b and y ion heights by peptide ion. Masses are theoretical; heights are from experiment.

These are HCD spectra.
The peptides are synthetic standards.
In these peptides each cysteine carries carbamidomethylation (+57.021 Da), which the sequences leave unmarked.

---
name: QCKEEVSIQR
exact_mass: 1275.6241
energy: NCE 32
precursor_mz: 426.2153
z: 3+
mz_values: [175.119,208.634,252.150,273.621,289.096,301.685,303.178,338.142,416.262,417.191,494.775,503.294,546.234,574.790,602.362,675.277,731.405,860.447]
intensity_values: [16,1,2,1,2,1,32,1,26,1,1,100,1,2,13,3,6,5]
ann: ["y1","y3²⁺","y4²⁺","b4²⁺","b2","y5²⁺","y2","b5²⁺","y3","b3","y8²⁺","y4","b4","y9²⁺","y5","b5","y6","y7"]

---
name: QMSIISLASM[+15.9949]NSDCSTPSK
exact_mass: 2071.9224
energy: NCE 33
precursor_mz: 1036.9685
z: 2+
mz_values: [147.113,260.106,331.198,347.138,432.245,460.222,679.308,794.335,881.367,995.410,1229.477,1300.514,1500.630]
intensity_values: [12,49,100,54,12,15,31,13,14,34,59,44,35]
ann: ["y1","b2","y3","b3","y4","b4","y6","y7","y8","y9","y11","y12","y14"]

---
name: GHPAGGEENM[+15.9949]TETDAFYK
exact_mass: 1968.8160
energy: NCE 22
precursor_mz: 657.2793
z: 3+
mz_values: [147.113,195.088,310.176,425.178,457.245,477.220,487.727,498.696,528.282,549.219,561.245,606.263,613.741,618.266,643.309,735.306,744.356,757.297,849.349,873.399,888.375,974.447]
intensity_values: [12,59,14,12,10,7,12,83,9,32,37,28,33,41,12,41,86,9,42,80,49,100]
ann: ["y1","b2","y2","b9²⁺","y3","b6","y8²⁺","b10²⁺","y4","b11²⁺","y9²⁺","b7","b12²⁺","y10²⁺","y5","b8","y6","b15²⁺","b9","y7","y16²⁺","y8"]

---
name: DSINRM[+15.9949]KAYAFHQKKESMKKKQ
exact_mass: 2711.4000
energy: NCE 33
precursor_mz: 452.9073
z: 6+
mz_values: [138.089,147.076,203.066,275.171,331.705,375.221,403.266,421.580,439.742,467.266,484.235,503.789,516.289,531.361,539.968,567.837,586.294,594.322,612.318,618.001,631.866,700.396,773.930,809.448,878.476]
intensity_values: [3,100,23,29,3,20,21,4,16,54,4,14,33,14,43,24,11,46,10,21,14,15,5,8,5]
ann: ["y2²⁺","y1","b2","y2","y5²⁺","y6²⁺","y3","y10³⁺","y7²⁺","y11³⁺","b12³⁺","y8²⁺","y12³⁺","y4","y13³⁺","y9²⁺","b5","y14³⁺","b15³⁺","y15³⁺","y10²⁺","y11²⁺","y12²⁺","y13²⁺","y7"]

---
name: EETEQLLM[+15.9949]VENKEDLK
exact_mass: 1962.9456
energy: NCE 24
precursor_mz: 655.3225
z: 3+
mz_values: [147.113,259.092,260.197,373.706,375.224,438.227,487.761,504.266,561.279,617.821,674.363,738.392,746.404,802.914,853.438,875.447,917.959,974.515,1089.513,1121.551]
intensity_values: [13,19,41,5,4,4,11,2,37,85,94,100,4,47,70,7,4,4,2,4]
ann: ["y1","b2","y2","y6²⁺","y3","y7²⁺","y8²⁺","y4","y9²⁺","y10²⁺","y11²⁺","y12²⁺","y6","y13²⁺","y14²⁺","y7","y15²⁺","y8","b9","y9"]

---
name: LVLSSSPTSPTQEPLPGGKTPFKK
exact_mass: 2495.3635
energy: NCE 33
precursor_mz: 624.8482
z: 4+
mz_values: [147.113,213.160,275.208,310.692,326.244,390.573,403.250,413.276,422.276,431.761,476.273,480.287,500.308,509.956,519.329,536.829,542.307,571.317,585.356,587.340,620.377,637.351,649.877,666.362,684.393,713.906,748.472,764.430,785.440,805.493,812.956,856.473,862.515,872.472,906.996,955.523,959.567,999.039,1042.555,1072.651,1086.071,1169.704,1298.747,1624.906]
intensity_values: [13,100,7,1,12,1,1,8,1,2,1,97,1,1,17,3,37,6,27,8,7,9,7,9,1,9,1,14,2,3,37,10,7,2,4,11,45,3,3,2,2,18,3,1]
ann: ["y1","b2","y2","y5²⁺","b3","y11³⁺","y7²⁺","b4","y3","y8²⁺","y13³⁺","y9²⁺","b5","y14³⁺","y4","y10²⁺","y15³⁺","y16³⁺","y11²⁺","b6","y5","y18³⁺","y12²⁺","y19³⁺","b7","y13²⁺","y6","y14²⁺","b8","y7","y15²⁺","y16²⁺","y8","b9","y17²⁺","y18²⁺","y9","y19²⁺","y20²⁺","y10","y21²⁺","y11","y12","y15"]

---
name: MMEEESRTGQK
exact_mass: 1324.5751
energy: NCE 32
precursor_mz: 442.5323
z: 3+
mz_values: [147.113,263.088,332.193,338.690,403.212,433.241,467.733,532.254,589.342,597.775,676.374,805.416,934.459,1063.501]
intensity_values: [44,16,7,16,18,19,34,89,5,100,40,56,68,28]
ann: ["y1","b2","y3","y6²⁺","y7²⁺","y4","y8²⁺","y9²⁺","y5","y10²⁺","y6","y7","y8","y9"]